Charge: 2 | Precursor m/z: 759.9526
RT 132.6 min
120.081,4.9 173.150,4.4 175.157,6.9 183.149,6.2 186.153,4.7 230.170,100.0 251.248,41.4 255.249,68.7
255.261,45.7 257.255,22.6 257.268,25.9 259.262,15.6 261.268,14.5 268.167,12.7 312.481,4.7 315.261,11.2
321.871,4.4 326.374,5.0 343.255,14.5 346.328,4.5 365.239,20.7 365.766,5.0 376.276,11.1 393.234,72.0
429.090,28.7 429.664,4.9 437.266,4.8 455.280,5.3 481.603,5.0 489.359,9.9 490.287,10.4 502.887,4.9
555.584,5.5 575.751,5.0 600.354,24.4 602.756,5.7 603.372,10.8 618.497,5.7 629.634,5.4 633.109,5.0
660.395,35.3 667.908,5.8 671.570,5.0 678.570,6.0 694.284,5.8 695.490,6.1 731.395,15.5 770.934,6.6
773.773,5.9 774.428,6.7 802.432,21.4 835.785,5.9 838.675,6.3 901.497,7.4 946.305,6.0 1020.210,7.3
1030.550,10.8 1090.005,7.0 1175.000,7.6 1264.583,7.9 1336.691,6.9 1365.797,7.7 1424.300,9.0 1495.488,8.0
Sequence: [TMT6plex]-LAADMAVELK[TMT6plex] (confidence 0.90)
Molecular formula: C62[13C]8H121N13[15N]2O19S
Share of listed intensity explained: 26%
Backbone bonds with an ion: 7 of 9
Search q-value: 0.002
Source protein: Dehydrogenase/reductase (SDR family) member 1 (A0A3Q2CI36)
Measured neutral mass: 1517.891 Da
Marked peaks: whole tag 230.170, a1 315.261, b1 343.255, y1 376.276, y2 489.359, b4 600.354, b5 731.395, b6 802.432, b7 901.497, b8 1030.550

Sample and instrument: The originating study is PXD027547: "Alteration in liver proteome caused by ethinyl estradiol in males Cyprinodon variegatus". Species of origin: Cyprinodon variegatus. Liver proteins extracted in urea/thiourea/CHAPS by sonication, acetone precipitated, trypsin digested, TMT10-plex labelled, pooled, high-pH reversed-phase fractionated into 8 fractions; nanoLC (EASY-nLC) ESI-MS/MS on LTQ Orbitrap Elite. Recorded for this sample: run type: fraction series; material: liver; sex: male; TMT mix: 5 ethinyl estradiol 100 ng/L pools and 5 solvent control (DMSO) pools; time: 7 days exposure. Digestion of the proteins employed trypsin. Acquisition instrument: LTQ Orbitrap Elite.